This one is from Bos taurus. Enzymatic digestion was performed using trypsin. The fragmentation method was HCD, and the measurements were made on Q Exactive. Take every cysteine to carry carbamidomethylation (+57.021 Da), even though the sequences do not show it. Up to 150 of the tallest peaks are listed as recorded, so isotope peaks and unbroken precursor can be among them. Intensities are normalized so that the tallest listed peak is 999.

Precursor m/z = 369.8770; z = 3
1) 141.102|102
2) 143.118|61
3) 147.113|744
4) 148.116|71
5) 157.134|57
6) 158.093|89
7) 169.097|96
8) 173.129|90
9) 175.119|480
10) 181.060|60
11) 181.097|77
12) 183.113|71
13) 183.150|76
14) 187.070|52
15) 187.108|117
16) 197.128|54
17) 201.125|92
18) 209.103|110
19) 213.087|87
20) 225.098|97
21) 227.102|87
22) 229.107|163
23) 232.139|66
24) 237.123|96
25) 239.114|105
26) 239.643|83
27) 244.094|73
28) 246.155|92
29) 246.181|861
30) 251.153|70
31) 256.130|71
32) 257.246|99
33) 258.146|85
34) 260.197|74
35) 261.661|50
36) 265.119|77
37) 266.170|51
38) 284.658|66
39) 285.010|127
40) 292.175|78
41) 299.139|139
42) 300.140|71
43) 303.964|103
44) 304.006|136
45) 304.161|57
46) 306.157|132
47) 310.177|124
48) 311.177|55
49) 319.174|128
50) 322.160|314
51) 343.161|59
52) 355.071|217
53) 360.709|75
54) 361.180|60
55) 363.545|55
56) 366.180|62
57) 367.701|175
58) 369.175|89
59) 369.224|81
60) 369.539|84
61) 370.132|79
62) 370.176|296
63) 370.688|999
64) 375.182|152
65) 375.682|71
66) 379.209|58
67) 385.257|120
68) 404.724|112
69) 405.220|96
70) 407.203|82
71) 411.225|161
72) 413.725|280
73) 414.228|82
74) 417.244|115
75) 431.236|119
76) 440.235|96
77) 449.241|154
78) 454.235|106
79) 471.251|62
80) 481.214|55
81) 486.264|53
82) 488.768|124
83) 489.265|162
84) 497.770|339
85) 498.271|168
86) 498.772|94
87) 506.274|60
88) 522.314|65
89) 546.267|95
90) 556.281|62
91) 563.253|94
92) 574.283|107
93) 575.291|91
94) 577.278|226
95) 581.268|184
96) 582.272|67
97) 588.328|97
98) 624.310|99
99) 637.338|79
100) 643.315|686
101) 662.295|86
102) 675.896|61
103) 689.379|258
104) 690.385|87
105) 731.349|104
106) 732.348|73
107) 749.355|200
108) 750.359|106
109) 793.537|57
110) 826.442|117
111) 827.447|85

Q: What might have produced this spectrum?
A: LPAHTVQDVK
Confidence: 99%

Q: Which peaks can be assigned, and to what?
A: 147.11 = y1; 246.18 = y2; 489.27 = y4; 588.33 = y5; 689.38 = y6; 826.44 = y7; 413.73 = y7^2+; 449.24 = y8^2+; 497.77 = y9^2+; 310.18 = b6^2+; 471.25 = y4-H2O; 404.72 = y7-H2O^2+; 440.24 = y8-H2O^2+; 488.77 = y9-H2O^2+; 183.15 = a2; 306.16 = internal PAH; 343.16 = internal VQD; 407.20 = internal PAHT; 506.27 = internal PAHTV; 148.12 = y1 isotope; 414.23 = y7^2+ isotope; 498.27 = y9^2+ isotope; 498.77 = y9^2+ 2nd isotope; 690.39 = y6 isotope; 827.45 = y7 isotope

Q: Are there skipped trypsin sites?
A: None were missed.

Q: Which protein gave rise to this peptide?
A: Progranulin (GRN, E1BHY6), residues 278 to 287.